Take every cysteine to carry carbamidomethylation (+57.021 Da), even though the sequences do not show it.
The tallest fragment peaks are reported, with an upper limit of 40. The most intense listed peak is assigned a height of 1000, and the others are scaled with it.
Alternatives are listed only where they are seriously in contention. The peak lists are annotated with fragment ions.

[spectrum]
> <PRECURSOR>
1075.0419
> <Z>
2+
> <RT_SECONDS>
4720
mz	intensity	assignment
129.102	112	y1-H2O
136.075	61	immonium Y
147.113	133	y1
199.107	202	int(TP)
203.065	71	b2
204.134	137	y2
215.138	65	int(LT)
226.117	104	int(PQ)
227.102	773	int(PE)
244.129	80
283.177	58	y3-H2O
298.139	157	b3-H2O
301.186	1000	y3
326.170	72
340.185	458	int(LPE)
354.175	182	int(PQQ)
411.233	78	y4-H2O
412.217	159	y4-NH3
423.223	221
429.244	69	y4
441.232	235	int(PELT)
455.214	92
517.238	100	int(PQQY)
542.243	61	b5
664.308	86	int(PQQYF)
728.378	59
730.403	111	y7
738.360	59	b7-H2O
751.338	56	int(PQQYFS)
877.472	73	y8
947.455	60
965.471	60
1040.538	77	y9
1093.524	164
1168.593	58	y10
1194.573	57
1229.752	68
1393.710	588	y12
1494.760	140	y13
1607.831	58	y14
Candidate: DSLPELTPQQYFSTLQPGK
Confidence: 99%
Molecular formula: C97H149N23O32 | Calculated mass: 2148.0739 Da | Backbone bonds with an ion: 12 of 18 | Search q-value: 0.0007 | Protein: Thioredoxin domain-containing protein 16 (Txndc16, Q7TN22) | Location: 27-45 | Taxon: Mus musculus | Peptide ends: one end was not made by the enzyme | Order not fixed by the main ion series: D1-S2, L3-E5, P8-Q9, S13-L15

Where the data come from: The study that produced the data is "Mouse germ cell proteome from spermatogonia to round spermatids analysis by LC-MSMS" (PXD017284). The analysed material came from Mus musculus. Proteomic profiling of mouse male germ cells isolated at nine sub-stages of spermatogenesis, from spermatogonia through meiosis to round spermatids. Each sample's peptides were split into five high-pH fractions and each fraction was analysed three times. Sample details: material: male germ cells; fraction: fraction 3. Proteolysis: trypsin. Run on Q Exactive HF, fragmented with HCD.